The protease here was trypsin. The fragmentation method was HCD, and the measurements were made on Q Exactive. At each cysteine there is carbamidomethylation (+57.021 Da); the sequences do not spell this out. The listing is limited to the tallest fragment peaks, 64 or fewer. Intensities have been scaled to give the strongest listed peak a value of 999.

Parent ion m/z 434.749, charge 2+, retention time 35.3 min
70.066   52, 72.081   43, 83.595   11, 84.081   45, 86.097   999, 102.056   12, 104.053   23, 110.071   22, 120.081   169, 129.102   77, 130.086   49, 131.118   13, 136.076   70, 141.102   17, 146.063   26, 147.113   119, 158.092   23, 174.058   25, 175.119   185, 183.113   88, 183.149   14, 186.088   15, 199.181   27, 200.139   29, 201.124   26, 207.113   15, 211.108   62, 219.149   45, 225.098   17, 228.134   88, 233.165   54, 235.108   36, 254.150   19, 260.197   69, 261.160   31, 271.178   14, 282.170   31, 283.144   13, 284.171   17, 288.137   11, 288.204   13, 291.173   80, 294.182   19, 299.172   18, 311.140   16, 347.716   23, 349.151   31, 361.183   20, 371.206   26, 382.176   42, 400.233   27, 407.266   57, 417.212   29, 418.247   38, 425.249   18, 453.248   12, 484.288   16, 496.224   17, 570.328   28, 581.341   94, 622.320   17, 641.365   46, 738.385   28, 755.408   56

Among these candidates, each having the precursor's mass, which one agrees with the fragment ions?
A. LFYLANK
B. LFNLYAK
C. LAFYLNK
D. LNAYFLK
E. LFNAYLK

The answer is D. Matches (b and y ions) = 3 for A, 3 for B, 3 for C, 8 for D and 4 for E.

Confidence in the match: 99%
Marked peaks: 147.113 (y1); 260.197 (y2); 407.266 (y3); 570.328 (y4); 641.365 (y5); 755.408 (y6); 228.134 (b2); 299.172 (b3); 129.102 (y1-H2O); 130.086 (y1-NH3); 738.385 (y6-NH3); 211.108 (b2-NH3); 200.139 (a2); 271.178 (a3); 158.092 (internal NA-CO); 186.088 (internal NA); 207.113 (internal AY-CO); 233.165 (internal FL-CO); 235.108 (internal AY); 261.160 (internal FL); 283.144 (internal YF-CO); 311.140 (internal YF); 349.151 (internal NAY); 382.176 (internal AYF); 84.081 (imm K-NH3); 86.097 (imm L/I); 120.081 (imm F); 136.076 (imm Y)